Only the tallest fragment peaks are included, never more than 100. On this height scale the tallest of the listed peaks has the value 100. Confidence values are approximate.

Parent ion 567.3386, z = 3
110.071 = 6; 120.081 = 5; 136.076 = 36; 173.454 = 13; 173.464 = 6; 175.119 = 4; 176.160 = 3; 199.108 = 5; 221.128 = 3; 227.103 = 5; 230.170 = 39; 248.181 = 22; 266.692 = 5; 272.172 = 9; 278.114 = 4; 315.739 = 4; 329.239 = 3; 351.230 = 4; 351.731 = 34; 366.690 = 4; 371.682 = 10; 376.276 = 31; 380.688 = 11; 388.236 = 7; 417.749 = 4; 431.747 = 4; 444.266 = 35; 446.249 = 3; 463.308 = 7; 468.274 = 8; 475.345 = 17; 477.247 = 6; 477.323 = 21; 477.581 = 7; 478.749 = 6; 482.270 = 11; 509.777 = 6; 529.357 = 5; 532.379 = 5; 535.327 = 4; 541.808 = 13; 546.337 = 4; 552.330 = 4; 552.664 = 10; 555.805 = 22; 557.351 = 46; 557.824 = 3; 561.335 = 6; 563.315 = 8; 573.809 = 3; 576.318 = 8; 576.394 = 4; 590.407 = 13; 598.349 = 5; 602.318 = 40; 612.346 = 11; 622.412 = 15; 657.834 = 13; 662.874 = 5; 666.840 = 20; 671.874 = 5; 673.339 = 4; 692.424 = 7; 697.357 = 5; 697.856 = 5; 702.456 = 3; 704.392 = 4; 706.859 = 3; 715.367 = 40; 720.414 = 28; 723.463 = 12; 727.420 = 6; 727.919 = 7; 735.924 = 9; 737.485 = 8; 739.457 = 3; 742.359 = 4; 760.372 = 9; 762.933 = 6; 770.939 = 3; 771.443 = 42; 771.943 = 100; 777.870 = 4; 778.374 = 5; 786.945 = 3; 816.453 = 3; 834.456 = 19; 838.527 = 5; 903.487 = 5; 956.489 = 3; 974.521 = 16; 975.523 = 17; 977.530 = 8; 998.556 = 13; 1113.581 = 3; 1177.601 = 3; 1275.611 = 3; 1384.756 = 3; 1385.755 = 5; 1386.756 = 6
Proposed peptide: (tmt)-K(tmt)DC(cam)TFITK(tmt)
P(correct): 99%
Close rivals: -
Modified residues: a TMT 6/10/11-plex tag on the N-terminus, a TMT 6/10/11-plex tag on K1, carbamidomethylation on C3 and a TMT 6/10/11-plex tag on K8
Formula: C68[13C]12H133N14[15N]3O20S
Calculated mass: 1698.9947 Da
Precursor error: -0.4 ppm
Intensity explained: 20%
Cleavages seen: 7 of 7
Species: Homo sapiens
Measured neutral mass: 1698.994 Da
Order not fixed by the main ion series: none
Ion assignments: 230.170 whole tag, 351.731 b2++, 376.276 y1, 555.805 b5++, 477.323 y2, 998.556 y6, 590.407 y3, 612.346 b6++, 482.270 b4++, 561.335 precursor-H2O+++, 120.081 immonium F, 662.874 b7++, 838.527 y5, 431.747 b3++, 1113.581 y7, 702.456 b2

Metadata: Sampled organism(s): Homo sapiens. Conditions of this sample: material: sperm from semen; clinical group: normal. Digestion was done with trypsin. Acquisition: HCD on Orbitrap Fusion.